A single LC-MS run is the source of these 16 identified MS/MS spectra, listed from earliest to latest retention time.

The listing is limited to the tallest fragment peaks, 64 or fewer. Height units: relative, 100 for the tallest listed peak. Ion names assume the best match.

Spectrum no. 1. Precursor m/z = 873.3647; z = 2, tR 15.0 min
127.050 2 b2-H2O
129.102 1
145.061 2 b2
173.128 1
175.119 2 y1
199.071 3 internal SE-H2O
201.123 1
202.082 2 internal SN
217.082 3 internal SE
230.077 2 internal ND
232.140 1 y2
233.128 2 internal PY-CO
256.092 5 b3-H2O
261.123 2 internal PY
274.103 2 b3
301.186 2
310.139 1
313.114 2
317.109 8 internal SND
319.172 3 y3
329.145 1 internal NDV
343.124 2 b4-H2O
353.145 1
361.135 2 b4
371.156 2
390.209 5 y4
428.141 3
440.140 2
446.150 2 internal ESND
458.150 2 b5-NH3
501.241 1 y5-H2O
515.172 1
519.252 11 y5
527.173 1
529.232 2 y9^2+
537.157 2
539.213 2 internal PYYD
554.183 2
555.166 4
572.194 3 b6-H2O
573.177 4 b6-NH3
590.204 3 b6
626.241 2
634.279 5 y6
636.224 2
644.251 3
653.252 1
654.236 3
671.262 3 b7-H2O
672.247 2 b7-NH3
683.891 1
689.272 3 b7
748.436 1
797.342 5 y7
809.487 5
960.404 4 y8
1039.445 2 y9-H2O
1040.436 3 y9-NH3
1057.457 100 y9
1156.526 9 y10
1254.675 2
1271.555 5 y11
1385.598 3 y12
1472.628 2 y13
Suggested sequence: GSESNDVPYYDEASGR (99%)
Elemental formula: C72H104N20O31
Monoisotopic mass: 1744.7176 Da
Source protein: Chorismate synthase (aroC, A3DDD8)
Residues: 279-294
Protein's organism: Acetivibrio thermocellus
Residues whose order the peaks leave open: G1-S2

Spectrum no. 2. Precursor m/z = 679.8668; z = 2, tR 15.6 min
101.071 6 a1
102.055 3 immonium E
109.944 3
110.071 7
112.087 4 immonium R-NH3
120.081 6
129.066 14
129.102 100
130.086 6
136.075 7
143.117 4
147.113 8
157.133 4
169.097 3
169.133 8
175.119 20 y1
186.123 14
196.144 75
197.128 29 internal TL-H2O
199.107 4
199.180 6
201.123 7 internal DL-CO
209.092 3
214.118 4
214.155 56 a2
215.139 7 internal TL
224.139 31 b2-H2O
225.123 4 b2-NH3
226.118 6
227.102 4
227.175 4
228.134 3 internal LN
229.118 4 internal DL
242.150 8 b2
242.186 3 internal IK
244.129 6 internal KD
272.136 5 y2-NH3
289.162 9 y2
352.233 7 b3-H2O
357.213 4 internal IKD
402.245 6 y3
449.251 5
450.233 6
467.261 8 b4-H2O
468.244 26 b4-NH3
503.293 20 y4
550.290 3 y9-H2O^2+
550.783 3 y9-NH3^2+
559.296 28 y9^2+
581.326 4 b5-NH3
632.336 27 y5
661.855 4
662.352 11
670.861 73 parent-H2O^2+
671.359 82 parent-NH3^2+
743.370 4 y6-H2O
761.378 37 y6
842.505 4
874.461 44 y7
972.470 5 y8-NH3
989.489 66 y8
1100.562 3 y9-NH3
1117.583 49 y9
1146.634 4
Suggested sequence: QIKDLEETLNR (99%)
Elemental formula: C57H99N17O21
Monoisotopic mass: 1357.7201 Da
Source protein: CobW/HypB/UreG nucleotide-binding domain-containing protein (COPRO5265_1089, B5Y9F3)
Residues: 379-389
Protein's organism: Coprothermobacter proteolyticus
Residues whose order the peaks leave open: Q1-I2

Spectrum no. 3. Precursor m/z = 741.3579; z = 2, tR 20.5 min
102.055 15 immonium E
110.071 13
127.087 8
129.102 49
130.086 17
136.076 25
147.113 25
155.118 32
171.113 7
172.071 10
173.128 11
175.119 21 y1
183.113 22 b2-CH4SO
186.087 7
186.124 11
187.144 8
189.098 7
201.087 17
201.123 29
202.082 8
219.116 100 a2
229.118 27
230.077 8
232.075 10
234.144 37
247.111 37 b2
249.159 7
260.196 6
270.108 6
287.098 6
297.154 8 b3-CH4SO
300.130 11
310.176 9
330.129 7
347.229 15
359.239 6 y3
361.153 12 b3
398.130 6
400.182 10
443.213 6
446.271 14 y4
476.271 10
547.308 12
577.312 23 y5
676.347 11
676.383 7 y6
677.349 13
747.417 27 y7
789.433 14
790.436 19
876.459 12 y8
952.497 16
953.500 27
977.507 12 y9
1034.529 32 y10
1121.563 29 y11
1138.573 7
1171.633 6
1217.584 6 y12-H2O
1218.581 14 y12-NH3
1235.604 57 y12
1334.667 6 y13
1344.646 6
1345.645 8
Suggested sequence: M(ox)VNSGTEAVMSAIR (99%)
Elemental formula: C59H104N18O22S2
Monoisotopic mass: 1480.7014 Da
Source protein: Glutamate-1-semialdehyde 2,1-aminomutase (hemL, A3DIF3)
Residues: 113-126
Protein's organism: Acetivibrio thermocellus
Residues whose order the peaks leave open: A12-I13

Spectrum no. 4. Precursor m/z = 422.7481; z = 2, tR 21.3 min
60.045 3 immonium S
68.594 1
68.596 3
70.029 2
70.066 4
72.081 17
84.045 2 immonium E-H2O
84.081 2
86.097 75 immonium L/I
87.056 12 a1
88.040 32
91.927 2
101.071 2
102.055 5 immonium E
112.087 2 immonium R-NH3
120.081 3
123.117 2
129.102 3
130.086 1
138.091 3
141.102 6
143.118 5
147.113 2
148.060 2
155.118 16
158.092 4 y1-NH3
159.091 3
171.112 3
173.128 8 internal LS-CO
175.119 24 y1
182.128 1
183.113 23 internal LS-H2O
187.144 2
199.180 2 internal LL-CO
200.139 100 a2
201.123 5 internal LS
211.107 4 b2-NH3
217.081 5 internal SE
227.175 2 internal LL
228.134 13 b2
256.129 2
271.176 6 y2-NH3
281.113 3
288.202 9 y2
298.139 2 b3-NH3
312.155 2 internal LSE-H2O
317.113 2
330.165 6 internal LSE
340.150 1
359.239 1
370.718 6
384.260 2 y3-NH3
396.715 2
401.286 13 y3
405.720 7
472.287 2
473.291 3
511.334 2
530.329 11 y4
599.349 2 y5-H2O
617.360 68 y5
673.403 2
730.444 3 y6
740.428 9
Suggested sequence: NLSELLR (99%)
Elemental formula: C36H65N11O12
Monoisotopic mass: 843.4814 Da
Source protein: AAA domain-containing protein (Cthe_3191, A3DKA7)
Residues: 217-223
Protein's organism: Acetivibrio thermocellus
Residues whose order the peaks leave open: none

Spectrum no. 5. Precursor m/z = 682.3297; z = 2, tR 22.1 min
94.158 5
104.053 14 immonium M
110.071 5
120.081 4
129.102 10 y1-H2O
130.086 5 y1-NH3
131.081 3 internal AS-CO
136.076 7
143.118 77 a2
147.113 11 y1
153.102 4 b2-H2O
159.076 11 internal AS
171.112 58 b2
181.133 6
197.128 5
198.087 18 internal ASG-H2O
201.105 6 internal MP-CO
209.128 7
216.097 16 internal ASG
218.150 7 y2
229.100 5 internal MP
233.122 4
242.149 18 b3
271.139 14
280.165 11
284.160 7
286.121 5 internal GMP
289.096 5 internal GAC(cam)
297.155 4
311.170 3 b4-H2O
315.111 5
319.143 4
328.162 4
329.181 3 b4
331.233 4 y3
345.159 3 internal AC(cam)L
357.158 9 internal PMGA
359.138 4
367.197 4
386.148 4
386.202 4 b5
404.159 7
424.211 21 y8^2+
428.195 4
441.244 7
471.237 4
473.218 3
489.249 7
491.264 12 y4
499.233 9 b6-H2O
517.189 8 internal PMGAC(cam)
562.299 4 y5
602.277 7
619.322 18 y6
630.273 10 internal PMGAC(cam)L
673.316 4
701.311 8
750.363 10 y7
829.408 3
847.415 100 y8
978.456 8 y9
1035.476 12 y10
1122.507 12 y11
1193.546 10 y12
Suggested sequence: GIASGMPMGAC(cam)LAK (99%)
Elemental formula: C56H98N16O17S3
Monoisotopic mass: 1362.6458 Da
Source protein: 4-aminobutyrate aminotransferase (COPRO5265_1072, B5Y9D6)
Residues: 287-300
Protein's organism: Coprothermobacter proteolyticus
Residues whose order the peaks leave open: G1-I2

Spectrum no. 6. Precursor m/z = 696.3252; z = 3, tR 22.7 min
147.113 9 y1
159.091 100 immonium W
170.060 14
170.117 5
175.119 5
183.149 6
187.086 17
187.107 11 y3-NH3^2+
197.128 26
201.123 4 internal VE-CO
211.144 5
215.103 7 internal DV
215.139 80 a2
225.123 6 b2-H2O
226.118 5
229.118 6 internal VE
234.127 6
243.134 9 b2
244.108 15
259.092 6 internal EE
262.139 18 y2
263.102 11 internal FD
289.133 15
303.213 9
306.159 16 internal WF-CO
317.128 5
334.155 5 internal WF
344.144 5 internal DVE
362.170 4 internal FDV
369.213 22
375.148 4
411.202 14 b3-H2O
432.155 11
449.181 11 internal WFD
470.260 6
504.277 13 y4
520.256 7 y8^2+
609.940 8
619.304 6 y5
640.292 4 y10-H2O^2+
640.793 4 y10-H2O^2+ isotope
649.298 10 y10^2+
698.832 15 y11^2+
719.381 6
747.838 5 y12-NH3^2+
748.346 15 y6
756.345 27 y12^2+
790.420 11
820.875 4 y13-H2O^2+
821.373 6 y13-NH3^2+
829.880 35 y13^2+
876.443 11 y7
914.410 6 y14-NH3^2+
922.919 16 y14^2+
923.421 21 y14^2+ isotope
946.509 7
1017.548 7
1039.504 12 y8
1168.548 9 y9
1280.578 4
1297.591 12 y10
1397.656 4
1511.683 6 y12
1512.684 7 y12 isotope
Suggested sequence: EIWFDVEEYKEDNKDK (99%)
Elemental formula: C94H135N21O33
Monoisotopic mass: 2085.9531 Da
Residues whose order the peaks leave open: E1-I2, N13-K14

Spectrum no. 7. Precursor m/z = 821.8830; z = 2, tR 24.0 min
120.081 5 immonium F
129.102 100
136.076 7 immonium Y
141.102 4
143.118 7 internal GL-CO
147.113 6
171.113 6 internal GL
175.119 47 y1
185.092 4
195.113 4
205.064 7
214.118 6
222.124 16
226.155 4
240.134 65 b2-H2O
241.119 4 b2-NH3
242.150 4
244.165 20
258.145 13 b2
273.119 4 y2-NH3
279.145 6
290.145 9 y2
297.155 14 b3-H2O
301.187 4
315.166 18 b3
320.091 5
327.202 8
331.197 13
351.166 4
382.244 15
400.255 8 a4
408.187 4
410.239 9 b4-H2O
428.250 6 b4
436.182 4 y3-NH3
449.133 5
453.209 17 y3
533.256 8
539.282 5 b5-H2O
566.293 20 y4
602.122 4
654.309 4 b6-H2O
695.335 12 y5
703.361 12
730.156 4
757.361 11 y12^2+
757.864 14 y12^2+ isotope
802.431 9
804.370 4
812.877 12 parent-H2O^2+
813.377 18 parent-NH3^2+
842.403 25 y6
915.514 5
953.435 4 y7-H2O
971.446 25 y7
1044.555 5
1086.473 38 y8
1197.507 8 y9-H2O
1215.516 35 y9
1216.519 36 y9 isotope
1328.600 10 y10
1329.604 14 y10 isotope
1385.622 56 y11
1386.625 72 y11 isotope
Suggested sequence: EKGLEDEFELYDR (99%)
Elemental formula: C72H107N17O27
Monoisotopic mass: 1641.7522 Da
Source protein: Citrate synthase (Cthe_3027, A3DJU4)
Residues: 356-368
Protein's organism: Acetivibrio thermocellus
Residues whose order the peaks leave open: none

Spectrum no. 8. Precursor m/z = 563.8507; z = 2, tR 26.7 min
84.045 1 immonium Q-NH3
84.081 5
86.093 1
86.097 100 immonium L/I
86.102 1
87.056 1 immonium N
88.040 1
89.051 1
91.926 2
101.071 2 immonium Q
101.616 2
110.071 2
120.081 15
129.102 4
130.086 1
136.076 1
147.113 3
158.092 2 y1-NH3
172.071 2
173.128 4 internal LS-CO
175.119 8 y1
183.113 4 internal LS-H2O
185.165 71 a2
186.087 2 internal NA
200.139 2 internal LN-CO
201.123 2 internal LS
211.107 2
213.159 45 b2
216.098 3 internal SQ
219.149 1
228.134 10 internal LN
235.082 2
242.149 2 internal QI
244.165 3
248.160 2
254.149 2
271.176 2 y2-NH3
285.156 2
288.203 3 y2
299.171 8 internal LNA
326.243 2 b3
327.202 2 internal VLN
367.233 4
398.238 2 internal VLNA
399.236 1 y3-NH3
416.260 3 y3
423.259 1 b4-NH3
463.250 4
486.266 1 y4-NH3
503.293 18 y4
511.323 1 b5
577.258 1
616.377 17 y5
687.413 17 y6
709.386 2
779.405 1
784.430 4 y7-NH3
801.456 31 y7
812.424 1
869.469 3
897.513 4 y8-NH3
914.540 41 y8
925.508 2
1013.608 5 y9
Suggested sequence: IVLNALSQIR (99%)
Elemental formula: C50H91N15O14
Monoisotopic mass: 1125.6870 Da
Source protein: Protein translocase subunit SecD (secD, A3DDV9)
Residues: 419-428
Protein's organism: Acetivibrio thermocellus
Residues whose order the peaks leave open: none

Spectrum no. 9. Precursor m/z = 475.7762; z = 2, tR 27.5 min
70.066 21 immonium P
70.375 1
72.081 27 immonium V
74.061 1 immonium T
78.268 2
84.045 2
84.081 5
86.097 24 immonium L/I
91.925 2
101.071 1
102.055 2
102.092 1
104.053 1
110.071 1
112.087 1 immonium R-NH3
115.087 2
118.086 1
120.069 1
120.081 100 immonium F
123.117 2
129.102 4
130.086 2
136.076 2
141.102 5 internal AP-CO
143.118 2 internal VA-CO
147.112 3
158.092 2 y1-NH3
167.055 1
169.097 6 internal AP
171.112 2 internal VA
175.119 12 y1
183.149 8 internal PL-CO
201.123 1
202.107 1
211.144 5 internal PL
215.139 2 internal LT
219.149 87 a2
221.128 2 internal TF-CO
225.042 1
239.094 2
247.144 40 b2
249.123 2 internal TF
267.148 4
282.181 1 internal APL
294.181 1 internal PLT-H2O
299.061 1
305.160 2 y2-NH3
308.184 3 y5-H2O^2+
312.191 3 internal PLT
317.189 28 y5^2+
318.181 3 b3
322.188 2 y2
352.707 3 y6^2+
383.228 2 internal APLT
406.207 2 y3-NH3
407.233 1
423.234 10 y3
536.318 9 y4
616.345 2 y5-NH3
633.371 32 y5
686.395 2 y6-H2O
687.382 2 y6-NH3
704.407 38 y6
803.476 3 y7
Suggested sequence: FVAPLTFR (99%)
Elemental formula: C47H71N11O10
Monoisotopic mass: 949.5385 Da
Source protein: Coenzyme A biosynthesis bifunctional protein CoaBC (coaBC, A3DF16)
Residues: 45-52
Protein's organism: Acetivibrio thermocellus
Residues whose order the peaks leave open: none

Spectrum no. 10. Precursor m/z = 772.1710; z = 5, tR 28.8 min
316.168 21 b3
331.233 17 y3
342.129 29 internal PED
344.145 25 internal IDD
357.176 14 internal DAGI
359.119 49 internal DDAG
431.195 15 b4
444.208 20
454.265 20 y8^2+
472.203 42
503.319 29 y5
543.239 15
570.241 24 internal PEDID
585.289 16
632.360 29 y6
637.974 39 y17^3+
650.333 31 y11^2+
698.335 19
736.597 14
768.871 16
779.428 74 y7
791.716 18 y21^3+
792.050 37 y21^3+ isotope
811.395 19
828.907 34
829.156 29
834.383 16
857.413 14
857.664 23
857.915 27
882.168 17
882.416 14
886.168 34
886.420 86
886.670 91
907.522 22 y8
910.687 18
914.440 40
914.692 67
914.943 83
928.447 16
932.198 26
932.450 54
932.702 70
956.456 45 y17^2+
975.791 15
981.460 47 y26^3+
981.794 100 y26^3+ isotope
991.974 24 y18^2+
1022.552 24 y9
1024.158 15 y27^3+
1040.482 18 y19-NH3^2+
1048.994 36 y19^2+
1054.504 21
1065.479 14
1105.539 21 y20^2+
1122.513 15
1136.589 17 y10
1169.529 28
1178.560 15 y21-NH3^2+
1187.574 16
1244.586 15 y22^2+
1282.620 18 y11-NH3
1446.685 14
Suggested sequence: MAIDDAGIKPEDIDYINAHGTSTEYNDKFETAAIK (99%)
Elemental formula: C168H258N42O60S
Monoisotopic mass: 3855.8149 Da
Source protein: 3-oxoacyl-[acyl-carrier-protein] synthase 2 (Cthe_0932, A3DDY7)
Residues: 284-318
Protein's organism: Acetivibrio thermocellus
Residues whose order the peaks leave open: M1-I3, D5-I8, P10-I13, H19-E24, T31-A32, A33-K35

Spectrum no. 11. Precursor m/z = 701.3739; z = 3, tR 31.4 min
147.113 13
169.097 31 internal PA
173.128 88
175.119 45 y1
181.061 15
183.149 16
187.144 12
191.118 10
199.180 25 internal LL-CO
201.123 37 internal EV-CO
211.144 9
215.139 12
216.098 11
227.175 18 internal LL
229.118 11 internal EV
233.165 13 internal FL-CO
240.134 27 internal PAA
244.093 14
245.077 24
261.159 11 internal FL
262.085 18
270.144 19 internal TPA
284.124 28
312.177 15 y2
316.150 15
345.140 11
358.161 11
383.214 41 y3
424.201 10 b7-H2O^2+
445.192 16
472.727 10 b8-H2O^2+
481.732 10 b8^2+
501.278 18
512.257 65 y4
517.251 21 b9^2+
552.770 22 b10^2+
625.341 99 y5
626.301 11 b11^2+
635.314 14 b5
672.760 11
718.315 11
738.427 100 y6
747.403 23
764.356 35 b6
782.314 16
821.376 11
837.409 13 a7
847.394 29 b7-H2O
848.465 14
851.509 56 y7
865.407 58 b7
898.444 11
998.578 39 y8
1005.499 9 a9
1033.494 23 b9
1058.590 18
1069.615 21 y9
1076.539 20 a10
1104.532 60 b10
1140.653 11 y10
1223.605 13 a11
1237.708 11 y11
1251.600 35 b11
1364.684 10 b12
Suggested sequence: SREVYETPAAFLLLEAHR (99%)
Elemental formula: C95H148N26O28
Monoisotopic mass: 2101.0956 Da
Source protein: Argininosuccinate synthase (argG, A0A842YMF5)
Residues: 263-280
Protein's organism: Methanothermobacter thermautotrophicus
Residues whose order the peaks leave open: S1-Y5

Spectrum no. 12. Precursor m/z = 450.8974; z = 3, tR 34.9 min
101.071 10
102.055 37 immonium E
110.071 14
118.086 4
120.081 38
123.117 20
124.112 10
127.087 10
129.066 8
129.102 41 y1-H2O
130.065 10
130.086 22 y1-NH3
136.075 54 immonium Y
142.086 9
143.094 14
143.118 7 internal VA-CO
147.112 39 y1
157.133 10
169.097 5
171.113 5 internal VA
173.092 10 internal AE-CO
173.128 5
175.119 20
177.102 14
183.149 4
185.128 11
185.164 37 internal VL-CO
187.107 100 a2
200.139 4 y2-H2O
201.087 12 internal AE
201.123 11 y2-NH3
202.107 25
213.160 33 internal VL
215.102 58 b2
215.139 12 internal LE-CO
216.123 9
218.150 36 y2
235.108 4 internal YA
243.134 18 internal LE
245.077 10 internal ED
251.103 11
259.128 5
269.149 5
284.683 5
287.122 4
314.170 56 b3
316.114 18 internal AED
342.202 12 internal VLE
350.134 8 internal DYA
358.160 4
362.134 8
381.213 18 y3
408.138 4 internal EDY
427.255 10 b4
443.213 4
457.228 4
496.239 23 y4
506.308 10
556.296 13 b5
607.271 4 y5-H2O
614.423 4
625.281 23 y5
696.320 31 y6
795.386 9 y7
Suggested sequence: DVVLEVAEDYAK (99%)
Elemental formula: C60H95N13O22
Monoisotopic mass: 1349.6715 Da
Source protein: Pyruvate synthase subunit PorA (Pyruvate oxidoreductasealpha chain) (POR) (Pyruvic-ferredoxin oxidoreductase subunit alpha) (COPRO5265_1197, B5Y9Q8)
Residues: 233-244
Protein's organism: Coprothermobacter proteolyticus
Residues whose order the peaks leave open: D1-V2

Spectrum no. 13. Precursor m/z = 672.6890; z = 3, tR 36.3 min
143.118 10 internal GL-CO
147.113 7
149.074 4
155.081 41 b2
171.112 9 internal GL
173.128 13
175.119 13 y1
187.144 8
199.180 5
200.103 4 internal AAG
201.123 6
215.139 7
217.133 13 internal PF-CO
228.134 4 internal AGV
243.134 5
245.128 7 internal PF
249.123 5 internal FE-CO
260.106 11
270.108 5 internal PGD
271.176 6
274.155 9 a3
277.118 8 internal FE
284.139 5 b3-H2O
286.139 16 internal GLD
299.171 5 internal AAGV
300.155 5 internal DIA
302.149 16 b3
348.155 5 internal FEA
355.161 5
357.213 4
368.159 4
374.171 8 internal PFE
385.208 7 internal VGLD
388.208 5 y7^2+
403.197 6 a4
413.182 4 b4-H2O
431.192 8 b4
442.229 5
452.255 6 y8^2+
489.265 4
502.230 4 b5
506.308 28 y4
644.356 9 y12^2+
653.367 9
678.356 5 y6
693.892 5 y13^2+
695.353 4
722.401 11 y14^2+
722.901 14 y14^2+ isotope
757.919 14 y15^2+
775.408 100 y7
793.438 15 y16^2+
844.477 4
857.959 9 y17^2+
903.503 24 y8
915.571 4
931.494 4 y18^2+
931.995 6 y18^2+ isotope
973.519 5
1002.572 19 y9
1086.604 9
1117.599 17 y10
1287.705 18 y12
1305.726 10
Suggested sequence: GPFEAAGVGLDVKPGDIAFR (99%)
Elemental formula: C92H142N24O27
Monoisotopic mass: 2015.0476 Da
Source protein: 2,3-bisphosphoglycerate-independent phosphoglycerate mutase 1 (apgM1, O27628)
Residues: 76-95
Protein's organism: Methanothermobacter thermautotrophicus
Residues whose order the peaks leave open: G1-P2, G9-L10, G15-D16, I17-F19

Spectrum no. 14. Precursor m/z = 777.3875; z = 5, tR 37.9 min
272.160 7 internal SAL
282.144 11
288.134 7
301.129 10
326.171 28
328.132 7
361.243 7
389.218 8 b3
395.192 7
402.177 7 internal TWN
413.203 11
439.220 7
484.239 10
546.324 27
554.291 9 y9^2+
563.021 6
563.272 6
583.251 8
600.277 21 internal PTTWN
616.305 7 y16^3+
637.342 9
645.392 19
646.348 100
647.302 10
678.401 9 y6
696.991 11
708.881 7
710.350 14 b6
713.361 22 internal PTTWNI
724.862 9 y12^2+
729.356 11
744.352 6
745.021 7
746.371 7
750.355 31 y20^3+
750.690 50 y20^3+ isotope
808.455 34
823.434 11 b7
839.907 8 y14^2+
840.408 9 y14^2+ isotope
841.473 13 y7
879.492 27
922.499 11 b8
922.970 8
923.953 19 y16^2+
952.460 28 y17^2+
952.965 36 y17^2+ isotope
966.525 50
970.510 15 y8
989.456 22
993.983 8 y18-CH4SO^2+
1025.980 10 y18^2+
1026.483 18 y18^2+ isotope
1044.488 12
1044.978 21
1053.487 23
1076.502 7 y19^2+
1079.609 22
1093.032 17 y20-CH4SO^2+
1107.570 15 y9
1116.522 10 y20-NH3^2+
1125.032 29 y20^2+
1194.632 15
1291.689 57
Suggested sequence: IQFYSALVPTTWNIPTM(ox)GPATEGFHHEYGPHVIR (90%)
Elemental formula: C180H260N46O49S
Monoisotopic mass: 3881.8988 Da
Source protein: Coenzyme F420 hydrogenase subunit alpha (frhA, P19496)
Residues: 342-375
Protein's organism: Methanothermobacter thermautotrophicus
Residues whose order the peaks leave open: I1-F3, Y4-A6, P9-I14, P19-A20, T21-E22, G23-H25, G29-R34

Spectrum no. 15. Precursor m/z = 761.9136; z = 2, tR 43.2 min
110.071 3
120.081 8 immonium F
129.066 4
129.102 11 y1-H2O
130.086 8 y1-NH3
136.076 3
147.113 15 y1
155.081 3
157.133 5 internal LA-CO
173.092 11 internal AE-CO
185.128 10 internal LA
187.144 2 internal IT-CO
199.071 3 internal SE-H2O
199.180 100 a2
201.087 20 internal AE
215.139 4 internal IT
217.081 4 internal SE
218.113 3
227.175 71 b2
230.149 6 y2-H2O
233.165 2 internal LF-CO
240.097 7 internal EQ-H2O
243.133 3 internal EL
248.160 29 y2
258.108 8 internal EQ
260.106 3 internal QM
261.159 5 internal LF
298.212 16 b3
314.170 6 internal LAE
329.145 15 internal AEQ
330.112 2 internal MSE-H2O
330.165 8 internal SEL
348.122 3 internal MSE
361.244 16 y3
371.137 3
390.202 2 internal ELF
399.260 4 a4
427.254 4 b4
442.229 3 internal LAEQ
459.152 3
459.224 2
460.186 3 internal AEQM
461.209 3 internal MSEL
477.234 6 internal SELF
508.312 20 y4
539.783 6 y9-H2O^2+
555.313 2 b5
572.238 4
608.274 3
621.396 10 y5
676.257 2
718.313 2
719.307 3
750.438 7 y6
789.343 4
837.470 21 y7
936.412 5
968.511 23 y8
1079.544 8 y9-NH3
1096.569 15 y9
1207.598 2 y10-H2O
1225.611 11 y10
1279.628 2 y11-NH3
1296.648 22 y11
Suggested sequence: LLAEQMSELFITK (99%)
Elemental formula: C69H115N15O21S
Monoisotopic mass: 1521.8113 Da
Source protein: Serine hydroxymethyltransferase (glyA, B5Y8G6)
Residues: 377-389
Protein's organism: Coprothermobacter proteolyticus
Residues whose order the peaks leave open: none

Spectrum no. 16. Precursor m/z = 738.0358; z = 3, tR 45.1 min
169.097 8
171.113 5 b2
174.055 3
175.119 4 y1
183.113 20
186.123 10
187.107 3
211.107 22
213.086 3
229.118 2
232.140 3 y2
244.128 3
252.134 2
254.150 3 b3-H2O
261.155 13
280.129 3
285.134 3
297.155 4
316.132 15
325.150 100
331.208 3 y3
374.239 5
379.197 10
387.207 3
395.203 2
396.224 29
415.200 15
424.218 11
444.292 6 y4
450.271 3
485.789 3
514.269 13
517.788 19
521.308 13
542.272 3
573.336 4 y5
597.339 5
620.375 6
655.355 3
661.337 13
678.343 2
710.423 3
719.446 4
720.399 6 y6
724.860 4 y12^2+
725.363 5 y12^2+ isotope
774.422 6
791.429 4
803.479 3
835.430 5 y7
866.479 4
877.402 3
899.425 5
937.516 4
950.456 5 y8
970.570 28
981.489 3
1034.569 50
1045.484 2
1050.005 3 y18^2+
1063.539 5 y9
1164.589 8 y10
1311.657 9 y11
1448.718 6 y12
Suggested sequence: LGTETYVHFTLDDFELVGR (90%)
Elemental formula: C101H150N24O32
Monoisotopic mass: 2211.0848 Da
Source protein: Sugar-binding transport ATP-binding protein (COPRO5265_0369, B5Y7I8)
Residues: 315-333
Protein's organism: Coprothermobacter proteolyticus
Residues whose order the peaks leave open: T3-V7

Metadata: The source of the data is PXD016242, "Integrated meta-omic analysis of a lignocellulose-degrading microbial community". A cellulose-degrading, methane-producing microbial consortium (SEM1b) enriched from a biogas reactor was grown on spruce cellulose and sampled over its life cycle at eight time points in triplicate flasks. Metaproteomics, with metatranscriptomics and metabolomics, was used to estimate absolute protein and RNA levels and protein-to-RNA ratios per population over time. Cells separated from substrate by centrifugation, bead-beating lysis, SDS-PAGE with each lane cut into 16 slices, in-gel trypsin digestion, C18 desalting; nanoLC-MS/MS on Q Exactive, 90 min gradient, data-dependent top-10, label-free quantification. Proteins were proteolysed with trypsin. Setup: Q Exactive, HCD.